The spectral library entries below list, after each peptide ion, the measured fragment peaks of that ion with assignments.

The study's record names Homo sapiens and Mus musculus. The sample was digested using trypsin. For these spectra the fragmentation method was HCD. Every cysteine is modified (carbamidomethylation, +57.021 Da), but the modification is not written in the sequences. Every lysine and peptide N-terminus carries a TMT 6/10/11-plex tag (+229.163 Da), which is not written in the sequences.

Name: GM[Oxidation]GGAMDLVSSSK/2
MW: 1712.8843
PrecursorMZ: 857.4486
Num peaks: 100
173.15 2
175.16 2
176.16 3
186.15 3
188.16 5
202.18 2
203.18 2
230.17 58 intact tag
248.18 2
259.20 4 a1
260.20 10
287.19 12 b1
317.23 2
330.23 4
339.17 1
342.23 5
344.25 2
358.23 4
370.23 4 b2-CH4SO
375.26 1
376.28 21 y1
427.25 3 b3-CH4SO
434.23 2 b2
456.28 1
458.29 2
463.31 12 y2
475.34 3
484.27 6 b4-CH4SO
486.29 4
527.31 6
548.27 1 b4
550.34 13 y3
555.31 12 b5-CH4SO
576.39 1
619.31 1 b5
637.37 22 y4
658.35 2
660.33 1
673.35 1
686.35 5 b6-CH4SO
703.37 2
729.38 2
736.44 10 y5
747.37 2
769.91 2
775.36 2
781.43 8
788.44 3
790.43 4
793.45 2
800.37 1
801.37 38 b7-CH4SO
804.42 1
810.45 2
816.44 6
821.93 1
825.45 100 precursor-CH4SO++
835.44 2
843.45 3
848.44 2 precursor-H2O++
849.52 15 y6
849.93 5
850.51 1
865.37 5 b7
886.46 2
914.46 14 b8-CH4SO
959.51 1
964.55 5 y7
978.46 2 b8
985.54 3
1013.53 11 b9-CH4SO
1077.53 1 b9
1082.55 2
1095.59 3 y8
1100.56 3 b10-CH4SO
1138.51 2
1166.62 2 y9
1169.58 2
1187.59 2 b11-CH4SO
1211.56 1
1223.65 3 y10
1228.61 1
1239.55 2
1274.62 1 b12-CH4SO
1280.67 7 y11
1292.64 2
1310.62 1
1335.67 2
1337.67 2
1338.64 2
1363.70 3 y12-CH4SO
1420.72 4
1474.74 1
1484.73 1
1491.76 6
1492.76 12
1495.77 8
1555.75 2
1556.76 4
1558.77 4
Posterior probability: 0.99

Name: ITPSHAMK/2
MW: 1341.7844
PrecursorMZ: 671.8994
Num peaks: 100
110.07 2 imm. H
156.12 1
157.13 1
159.13 1
173.15 4
175.16 3
176.16 3
186.15 3
188.16 5
209.10 1
216.10 1
230.17 67 intact tag
247.20 2
248.18 4
260.20 1
273.21 6
288.24 2
301.24 2
313.24 1
315.26 9 a1
324.13 1
330.23 11
343.25 13 b1
358.23 18
358.71 2
376.28 31 y1
393.19 2
400.28 2
415.25 1
416.31 2 a2
431.28 4
444.30 10 b2
459.28 6
460.30 5
473.33 31
477.32 9
485.29 3
501.28 1
502.32 1
503.30 1
507.32 7 y2
528.30 1
545.32 5
555.31 1
560.36 10
572.40 4
573.32 10
578.35 8 y3
604.85 3
609.85 1
618.36 6
624.36 1
628.38 2 b4
629.39 2
631.37 4
631.86 10
640.37 100
650.39 3
663.38 2 precursor-NH3++
664.37 1
664.86 5
675.37 2
692.39 26
707.43 5
715.41 2 y4
716.41 3
720.39 8
737.44 1 a5
738.45 1
743.37 1
745.39 1
765.44 2 b5
766.44 3
802.44 1 y5
803.43 5
821.47 5
836.48 2 b6
837.48 2
876.47 1
899.50 5 y6
900.50 9
904.48 2
922.51 12
957.52 1
968.51 1
986.52 2
1000.54 2 y7
1001.55 4
1033.55 1
1050.58 4
1104.60 2
1105.59 2
1107.59 2
1114.62 1
1121.61 6
1122.61 16
1169.63 1
1171.61 1
1185.66 3
1186.65 7
Posterior probability: 0.99

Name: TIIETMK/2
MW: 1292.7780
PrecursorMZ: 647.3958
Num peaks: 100
110.07 13
120.08 5
136.08 3
158.09 2
173.15 6
175.12 9
175.16 5
176.16 7
186.15 3
188.16 9
201.12 2
229.17 3
230.17 100 intact tag
248.18 14
273.18 7
287.19 9
303.22 8 a1
313.25 2
315.26 3
317.20 2
328.22 5
330.23 2
331.22 29 b1
343.25 5
344.14 2
358.23 4
359.21 2
361.21 3
367.23 3
372.28 5
375.27 2
376.19 2
376.28 47 y1
400.28 6
414.29 3
416.31 7 a2
426.29 3 b2-H2O
433.30 4
444.30 24 b2
445.26 3
449.27 3
473.33 5
474.29 2
490.32 2
491.22 2
491.30 4
499.34 3
507.32 12 y2
509.30 11
513.36 2
520.33 2
544.33 4
557.39 13 b3
562.34 3
588.28 5
589.39 2
594.35 4
600.38 3
608.36 17 y3
614.39 10
618.35 3
619.37 2
625.38 7
628.39 3
638.38 9
657.41 3
658.43 3 a4
667.40 2
670.91 3
686.43 15 b4
687.33 2
702.41 3
719.39 3 y4-H2O
737.41 17 y4
743.46 3
747.40 3
751.46 2
771.49 3
775.45 2
787.48 10 b5
788.47 2
796.44 3
803.49 3
850.49 17 y5
867.45 3
895.51 2
900.51 2 b6-H2O
918.50 8
936.53 4
937.54 5
963.57 11 y6
1033.51 3
1064.61 10
1092.64 2
1118.64 4
1119.63 4
1120.66 2
1121.65 3
1135.65 13
1136.65 32
Posterior probability: 0.98

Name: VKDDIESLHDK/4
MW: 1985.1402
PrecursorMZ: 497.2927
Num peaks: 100
110.07 48 imm. H
173.13 2
173.15 2
175.12 5
175.16 1
181.11 1
230.17 31 intact tag
251.15 2 int. LH
253.09 8 int. HD
271.10 2
301.24 2 a1
305.68 2 y3-H2O++
313.24 1
314.18 2
314.68 67 y3++
329.24 3 b1
330.27 1
338.18 1 int. SLH
343.75 2 b2++
352.76 1
371.22 4 y4++
375.27 2
376.27 58 y1
386.26 1
400.76 2
401.26 19 b3++
409.78 2
410.27 2
414.74 4 y5++
422.78 3
436.76 1
458.28 6
458.78 85 b4++
471.23 2
473.32 5
475.28 2
487.31 4
488.29 3
490.30 4
491.30 100 y2
492.79 3 precursor-H2O++++
493.04 3 precursor-H2O++++ isotope
493.30 3
499.29 2 b9+++
508.80 1
509.31 2
514.82 3
515.32 27 b5++
535.80 3 y7++
537.63 3 b10+++
543.63 2
543.97 3
557.84 2
565.84 15
579.34 5
579.84 72 b6++
586.67 2
588.32 3
600.38 4
601.37 4
601.86 1
604.34 2
605.01 2
605.34 3
608.35 4
609.36 23
610.01 4
610.35 15 y3-H2O
613.85 3
614.35 48 b7-H2O++
622.86 6
623.36 85 b7++
628.36 36 y3
644.39 1
656.89 5
665.40 1
665.90 16
670.38 2
670.89 11 b8-H2O++
679.39 2
679.90 19 b8++
705.38 1
706.39 3
741.44 3 y4
758.42 1
759.42 3
761.43 2
805.94 1 b10++
819.47 2
828.47 3 y5
835.46 2
836.45 5
872.50 2
889.54 1
916.54 2 b4
1001.55 1
1002.56 2
1070.57 1
1088.58 2
1245.69 2 b7
Posterior probability: 0.99